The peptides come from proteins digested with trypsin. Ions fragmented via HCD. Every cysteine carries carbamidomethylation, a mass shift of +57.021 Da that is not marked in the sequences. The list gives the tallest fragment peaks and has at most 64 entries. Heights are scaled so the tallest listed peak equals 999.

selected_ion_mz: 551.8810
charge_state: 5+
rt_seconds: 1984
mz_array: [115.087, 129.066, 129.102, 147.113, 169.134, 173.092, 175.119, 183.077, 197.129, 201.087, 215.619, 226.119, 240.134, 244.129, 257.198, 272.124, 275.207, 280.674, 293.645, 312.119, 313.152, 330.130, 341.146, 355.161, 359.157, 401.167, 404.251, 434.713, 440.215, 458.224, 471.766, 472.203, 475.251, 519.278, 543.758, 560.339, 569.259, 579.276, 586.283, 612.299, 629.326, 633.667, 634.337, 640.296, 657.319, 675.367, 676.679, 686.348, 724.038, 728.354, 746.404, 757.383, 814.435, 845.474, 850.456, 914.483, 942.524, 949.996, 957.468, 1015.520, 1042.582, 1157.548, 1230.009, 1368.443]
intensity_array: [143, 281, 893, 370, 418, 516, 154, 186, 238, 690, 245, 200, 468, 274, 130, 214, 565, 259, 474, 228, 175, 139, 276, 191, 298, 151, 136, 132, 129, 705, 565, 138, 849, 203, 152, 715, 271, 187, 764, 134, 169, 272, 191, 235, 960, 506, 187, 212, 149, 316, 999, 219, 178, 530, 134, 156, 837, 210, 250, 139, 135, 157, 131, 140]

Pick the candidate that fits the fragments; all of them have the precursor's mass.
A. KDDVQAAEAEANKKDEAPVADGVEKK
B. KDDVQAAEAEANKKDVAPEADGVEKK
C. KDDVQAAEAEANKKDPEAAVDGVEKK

KDDVQAAEAEANKKDEAPVADGVEKK, candidate A. In terms of matched b and y ions, the counts are 24 for A, 21 for B and 21 for C.

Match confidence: very high
Peak identities: y7 (746.404), b6 (657.319), y1-18 (129.102), y9 (942.524), b5 (586.283), y5 (560.339), b4 (458.224), internal-AE (201.087), y9(2+) (471.766), y2 (275.207), y8 (845.474), internal-AE-28 (173.092), y6 (675.367), b5(2+) (293.645), internal-PV-28 (169.134), y1 (147.113), b7 (728.354), b3 (359.157), b3-18 (341.146), b2 (244.129), y18(3+) (633.667), b5-17 (569.259), y5(2+) (280.674), internal-PV (197.129), b6-17 (640.296), internal-AAE (272.124), y18(2+) (949.996), b2-18 (226.119), y19(3+) (676.679), internal-AE-18 (183.077), y15(2+) (814.435), y12(2+) (629.326), y17(2+) (914.483), internal-AEAE (401.167), y21(3+) (724.038), internal-DDV (330.130), y3 (404.251), y2-18 (257.198), b4-18 (440.215)